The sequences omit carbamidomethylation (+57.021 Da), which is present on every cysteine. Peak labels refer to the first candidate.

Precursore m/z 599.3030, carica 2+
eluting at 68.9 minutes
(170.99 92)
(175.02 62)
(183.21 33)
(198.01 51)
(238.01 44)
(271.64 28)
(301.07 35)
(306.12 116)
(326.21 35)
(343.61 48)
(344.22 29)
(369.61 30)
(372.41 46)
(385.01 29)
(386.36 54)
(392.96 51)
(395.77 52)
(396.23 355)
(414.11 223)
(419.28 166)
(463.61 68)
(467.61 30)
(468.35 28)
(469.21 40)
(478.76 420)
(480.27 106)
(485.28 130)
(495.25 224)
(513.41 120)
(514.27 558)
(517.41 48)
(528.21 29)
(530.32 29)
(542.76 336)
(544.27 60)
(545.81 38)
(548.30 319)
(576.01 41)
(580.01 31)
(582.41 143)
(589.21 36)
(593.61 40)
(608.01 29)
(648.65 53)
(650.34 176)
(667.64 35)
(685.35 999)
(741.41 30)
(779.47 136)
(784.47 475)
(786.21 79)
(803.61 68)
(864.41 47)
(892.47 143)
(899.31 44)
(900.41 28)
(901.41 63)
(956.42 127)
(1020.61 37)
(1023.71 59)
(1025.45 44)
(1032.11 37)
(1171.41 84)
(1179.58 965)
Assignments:
* 175.02 = y1
* 306.12 = y2
* 419.28 = y3
* 548.30 = y4
* 685.35 = y5
* 784.47 = y6
* 956.42 = y8
* 478.76 = y8^2
* 514.27 = y9^2
* 542.76 = y10^2
* 170.99 = b2
* 414.11 = b5
* 513.41 = b6
* 650.34 = b7
* 779.47 = b8
* 892.47 = b9
* 530.32 = y4-H2O
* 396.23 = b5-H2O
* 495.25 = b6-H2O
* 485.28 = a6
Best match: LGAGDVHELMR
Certainty: almost certain
PTMs: none
Chemical formula: C50H84N16O16S
Calculated mass: 1196.5972 Da
Error: -4.8 ppm
Explained intensity: 63%
Bonds covered: 9 of 10
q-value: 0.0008
Source protein: AprA (aprA, A6YCU3)
Protein positions: 578-588
Neutral mass: 1196.591 Da
Order not shown by the fragments: G4-D5

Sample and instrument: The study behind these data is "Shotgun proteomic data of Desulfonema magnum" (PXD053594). The sample material stems from Desulfonema magnum str. Montpellier. Sample conditions: material: cells; medium: benzoate; extract: whole-cell lysate, in-solution tryptic digest (shotgun). The protease used was trypsin. Acquired on Bruker Daltonics amaZon series. Fragment masses are of low resolution, good to about 0.5 m/z.